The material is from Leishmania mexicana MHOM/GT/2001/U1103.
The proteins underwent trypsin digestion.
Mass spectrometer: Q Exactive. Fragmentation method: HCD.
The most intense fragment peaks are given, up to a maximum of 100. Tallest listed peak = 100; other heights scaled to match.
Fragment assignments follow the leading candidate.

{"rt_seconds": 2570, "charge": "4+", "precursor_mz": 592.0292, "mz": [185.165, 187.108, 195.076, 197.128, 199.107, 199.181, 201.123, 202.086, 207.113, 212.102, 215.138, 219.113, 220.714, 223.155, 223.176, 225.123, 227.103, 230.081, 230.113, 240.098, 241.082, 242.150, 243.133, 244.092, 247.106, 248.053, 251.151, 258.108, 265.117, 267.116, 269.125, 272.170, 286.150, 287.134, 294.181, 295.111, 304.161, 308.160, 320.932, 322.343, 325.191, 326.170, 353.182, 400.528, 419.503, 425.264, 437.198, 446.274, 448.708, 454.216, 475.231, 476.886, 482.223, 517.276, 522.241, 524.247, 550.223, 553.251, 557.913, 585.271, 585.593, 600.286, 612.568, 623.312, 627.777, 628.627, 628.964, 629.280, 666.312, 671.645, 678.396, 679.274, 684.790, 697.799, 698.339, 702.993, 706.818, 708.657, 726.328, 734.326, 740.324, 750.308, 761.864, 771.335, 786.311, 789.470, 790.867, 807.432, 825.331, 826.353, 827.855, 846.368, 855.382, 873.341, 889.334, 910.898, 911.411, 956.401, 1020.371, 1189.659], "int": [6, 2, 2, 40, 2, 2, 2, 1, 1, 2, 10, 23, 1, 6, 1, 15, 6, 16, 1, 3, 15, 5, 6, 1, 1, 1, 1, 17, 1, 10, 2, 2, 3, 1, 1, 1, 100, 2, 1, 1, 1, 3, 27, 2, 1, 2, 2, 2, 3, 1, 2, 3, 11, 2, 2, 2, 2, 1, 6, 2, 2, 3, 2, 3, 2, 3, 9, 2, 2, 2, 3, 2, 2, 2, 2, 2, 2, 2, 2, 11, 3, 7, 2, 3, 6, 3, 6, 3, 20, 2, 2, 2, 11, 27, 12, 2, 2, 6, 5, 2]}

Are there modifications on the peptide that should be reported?
Yes, this peptide has cyclisation to pyroglutamate on the N-terminus.

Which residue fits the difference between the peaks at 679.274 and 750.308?
Spacing 71.034 -> alanine (A), residue mass 71.037.

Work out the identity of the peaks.
y2 (304.161) | a2 (197.128) | b3 (353.182) | internal-QE (258.108) | b2 (225.123) | b4 (482.223) | internal-EL-CO (215.138) | y6 (750.308) | y13 3+ (557.913) | internal-EL (243.133) | internal-LQ (242.150) | y2-H2O (286.150) | y15 3+ (628.627) | y9 2+ (600.286) | internal-QE-H2O (240.098) | y11 3+ (476.886) | y8 2+ (522.241) | y9 3+ (400.528) | y13-NH3 2+ (827.855) | y4 (550.223) | y5 (679.274) | y16 3+ (671.645) | a3 (325.191) | b2-H2O (207.113) | internal-QE-CO (230.113) | y2-NH3 (287.134) | internal-NE (244.092)

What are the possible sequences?
[Gln->pyro-Glu]-QLQELVNENDRHRAEMDER - 99%
Likely interfering peptide: DVTHAVPIHEGYALVR, charge 3, m/z 592.98; its peaks: b5 (524.247) | b6 (623.312) | y6 (678.396) | y7 (807.432)